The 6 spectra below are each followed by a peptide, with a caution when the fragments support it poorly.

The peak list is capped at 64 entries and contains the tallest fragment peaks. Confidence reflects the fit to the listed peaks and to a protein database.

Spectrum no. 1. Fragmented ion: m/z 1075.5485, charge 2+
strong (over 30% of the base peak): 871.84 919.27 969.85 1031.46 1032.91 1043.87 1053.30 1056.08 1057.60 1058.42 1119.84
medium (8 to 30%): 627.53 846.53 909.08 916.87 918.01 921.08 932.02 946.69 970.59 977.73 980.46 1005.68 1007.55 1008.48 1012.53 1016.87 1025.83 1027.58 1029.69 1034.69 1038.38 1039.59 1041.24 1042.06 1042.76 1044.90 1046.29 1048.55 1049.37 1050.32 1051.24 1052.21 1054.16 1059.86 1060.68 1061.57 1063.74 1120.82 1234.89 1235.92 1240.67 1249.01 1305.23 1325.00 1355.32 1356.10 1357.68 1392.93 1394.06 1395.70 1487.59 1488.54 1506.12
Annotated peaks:
mz,ion
1119.84,y11
1234.89,y12 +D
1392.93,y14 +SA
1506.12,y15 +L
919.27,y18²⁺ +PSF
969.85,y19²⁺ +T
916.87,b9
1005.68,y10-NH3
627.53,b6-H2O
1120.82,y11+i
1235.92,y12+i
1394.06,y14+i
Assignment: VITPSFLSADPSELTTTADGK
Conf.: weak
Lower-ranked matches: none

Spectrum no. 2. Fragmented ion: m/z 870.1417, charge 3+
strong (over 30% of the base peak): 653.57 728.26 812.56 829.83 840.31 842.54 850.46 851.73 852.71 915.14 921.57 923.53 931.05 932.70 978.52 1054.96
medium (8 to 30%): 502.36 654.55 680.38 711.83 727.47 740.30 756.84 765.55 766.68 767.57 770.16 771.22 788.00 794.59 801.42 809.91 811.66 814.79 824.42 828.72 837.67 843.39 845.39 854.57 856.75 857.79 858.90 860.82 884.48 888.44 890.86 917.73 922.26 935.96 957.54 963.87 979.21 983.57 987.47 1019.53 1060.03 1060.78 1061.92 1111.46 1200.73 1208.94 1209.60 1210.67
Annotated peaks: none made
Assignment: none found

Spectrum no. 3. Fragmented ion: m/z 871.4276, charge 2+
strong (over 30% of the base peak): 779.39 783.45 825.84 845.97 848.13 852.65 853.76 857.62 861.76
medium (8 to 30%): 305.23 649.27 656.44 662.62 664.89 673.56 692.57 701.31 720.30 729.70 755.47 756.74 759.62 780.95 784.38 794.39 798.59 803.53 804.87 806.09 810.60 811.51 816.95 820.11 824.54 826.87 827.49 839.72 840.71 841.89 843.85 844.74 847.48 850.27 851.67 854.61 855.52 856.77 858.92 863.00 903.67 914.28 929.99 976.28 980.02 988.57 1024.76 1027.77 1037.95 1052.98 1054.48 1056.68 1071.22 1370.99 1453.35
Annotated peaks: none made
Assignment: no confident match

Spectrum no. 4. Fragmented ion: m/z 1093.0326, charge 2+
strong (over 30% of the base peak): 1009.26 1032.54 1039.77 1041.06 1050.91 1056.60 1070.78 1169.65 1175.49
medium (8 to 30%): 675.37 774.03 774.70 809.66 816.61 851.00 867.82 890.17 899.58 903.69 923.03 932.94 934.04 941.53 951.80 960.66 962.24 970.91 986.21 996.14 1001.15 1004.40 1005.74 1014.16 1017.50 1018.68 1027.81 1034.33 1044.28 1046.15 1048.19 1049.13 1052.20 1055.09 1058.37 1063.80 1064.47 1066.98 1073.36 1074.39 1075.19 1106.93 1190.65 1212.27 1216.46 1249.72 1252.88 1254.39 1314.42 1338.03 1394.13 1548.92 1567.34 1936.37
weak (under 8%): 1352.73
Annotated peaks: none made
Assignment: unidentified

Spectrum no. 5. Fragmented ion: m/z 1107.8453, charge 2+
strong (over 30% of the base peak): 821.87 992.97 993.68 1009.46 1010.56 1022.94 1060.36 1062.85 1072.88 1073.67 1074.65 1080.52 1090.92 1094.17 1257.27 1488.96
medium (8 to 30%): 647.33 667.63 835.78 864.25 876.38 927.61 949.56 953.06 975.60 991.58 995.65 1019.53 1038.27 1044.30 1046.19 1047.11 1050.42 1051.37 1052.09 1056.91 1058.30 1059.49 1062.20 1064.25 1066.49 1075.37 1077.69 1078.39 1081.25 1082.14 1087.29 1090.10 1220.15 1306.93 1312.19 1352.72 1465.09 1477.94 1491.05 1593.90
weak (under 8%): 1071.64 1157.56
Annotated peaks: none made
Assignment: no confident match

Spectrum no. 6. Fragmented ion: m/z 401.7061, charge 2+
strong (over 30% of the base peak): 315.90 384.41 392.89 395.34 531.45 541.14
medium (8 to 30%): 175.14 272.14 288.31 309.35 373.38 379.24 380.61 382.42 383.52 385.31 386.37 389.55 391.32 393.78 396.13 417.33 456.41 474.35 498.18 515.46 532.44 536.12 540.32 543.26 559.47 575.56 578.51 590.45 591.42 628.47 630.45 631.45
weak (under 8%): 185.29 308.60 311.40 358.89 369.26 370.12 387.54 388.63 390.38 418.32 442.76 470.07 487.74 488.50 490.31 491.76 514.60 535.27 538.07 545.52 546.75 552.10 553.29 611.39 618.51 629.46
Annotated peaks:
mz,ion
175.14,y1 +R
288.31,y2 +I
417.33,y3 +E
531.45,y4 +N
630.45,y5 +V
315.90,y5²⁺
373.38,y6²⁺ +D
272.14,b3 +GDV
386.37,b4 +N
515.46,b5 +E
628.47,b6 +I
369.26,b4-NH3
611.39,b6-NH3
392.89,precursor-H2O²⁺
387.54,b4+i
532.44,y4+i
629.46,b6+i
631.45,y5+i
Assignment: GDVNEIR
Conf.: strong
Lower-ranked matches: none

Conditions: The sample was obtained from Selaginella moellendorffii. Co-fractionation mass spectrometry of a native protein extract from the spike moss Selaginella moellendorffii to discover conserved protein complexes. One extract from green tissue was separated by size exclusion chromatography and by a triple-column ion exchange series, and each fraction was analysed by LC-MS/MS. The protease here was trypsin. MS instrument: Orbitrap Fusion Lumos. Fragments were measured at unit resolution, so match them within 0.5 m/z.